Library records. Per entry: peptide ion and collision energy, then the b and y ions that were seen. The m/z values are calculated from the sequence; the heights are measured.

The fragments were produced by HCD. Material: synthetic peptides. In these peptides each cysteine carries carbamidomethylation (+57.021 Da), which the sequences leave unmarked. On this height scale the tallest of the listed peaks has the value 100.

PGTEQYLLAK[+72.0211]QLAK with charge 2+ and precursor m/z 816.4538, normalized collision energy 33
(730.446 100) <y6>
(843.530 95) <y7>
(1119.677 77) <y9>
(956.614 75) <y8>
(256.129 69) <b3>
(659.409 62) <y5>
(147.113 57) <y1>
(218.150 56) <y2>
(155.081 54) <b2>
(385.172 53) <b4>
(513.230 44) <b5>
(789.378 42) <b7>
(1247.736 41) <y10>
(331.234 37) <y3>
(973.499 37) <b9>
(676.294 36) <b6>
(459.293 31) <y4>
(902.462 31) <b8>
(1534.848 21) <y13>
(1376.778 16) <y11>
(1173.615 13) <b10>
(1477.826 10) <y12>
(1301.674 10) <b11>

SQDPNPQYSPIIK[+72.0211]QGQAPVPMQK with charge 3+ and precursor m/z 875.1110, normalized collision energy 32
(503.265 100) <y4>
(699.386 36) <y6>
(331.125 19) <b3>
(955.503 18) <y9>
(770.423 16) <y7>
(930.395 15) <b8>
(542.221 13) <b5>
(147.113 11) <y1>
(216.098 10) <b2>
(1083.562 9) <y10>
(1227.564 9) <b11>
(1017.427 9) <b9>
(275.171 8) <y2>
(406.212 7) <y3>
(136.075 7) <imm(Y)>
(1340.648 6) <b12>
(1283.678 5) <y11>
(542.284 4) <y10^2>
(898.482 3) <y8>
(863.426 3) <b15^2>
(767.332 3) <b7>
(1606.899 2) <y14>
(1041.556 2) <y18^2>
(834.915 2) <b14^2>
(1396.762 2) <y12>
(350.197 2) <y6^2>
(252.136 2) <y4^2>
(698.884 1) <y12^2>
(847.469 1) <y15^2>
(639.273 1) <b6>
(962.974 1) <b17^2>
(428.178 1) <b4>
(138.089 1) <y2^2>
(642.342 1) <y11^2>

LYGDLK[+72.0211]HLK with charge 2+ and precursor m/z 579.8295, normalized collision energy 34
(882.504 100) <y7>
(147.113 34) <y1>
(1045.568 33) <y8>
(397.256 28) <y3>
(523.287 25) <y8^2>
(710.456 22) <y5>
(562.287 21) <b5>
(597.372 14) <y4>
(277.155 12) <b2>
(825.483 10) <y6>
(899.462 10) <b7>
(441.756 9) <y7^2>
(260.197 7) <y2>
(413.245 3) <y6^2>
(334.176 3) <b3>
(449.203 2) <b4>
(355.732 2) <y5^2>
(1012.546 2) <b8>
(762.403 1) <b6>

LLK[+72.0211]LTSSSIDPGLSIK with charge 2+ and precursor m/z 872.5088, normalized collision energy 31
(614.387 100) <y6>
(427.292 58) <b3>
(1204.642 30) <y12>
(1317.726 23) <y13>
(1103.594 18) <y11>
(1016.562 14) <y10>
(227.175 14) <b2>
(147.113 13) <y1>
(347.229 11) <y3>
(729.414 11) <y7>
(540.376 9) <b4>
(929.530 9) <y9>
(260.197 6) <y2>
(641.423 4) <b5>
(842.498 4) <y8>
(1517.842 4) <y14>
(460.313 4) <y4>
(699.398 3) <b13^2>
(517.334 3) <y5>
(1015.603 2) <b9>
(759.425 2) <y14^2>
(1227.683 1) <b11>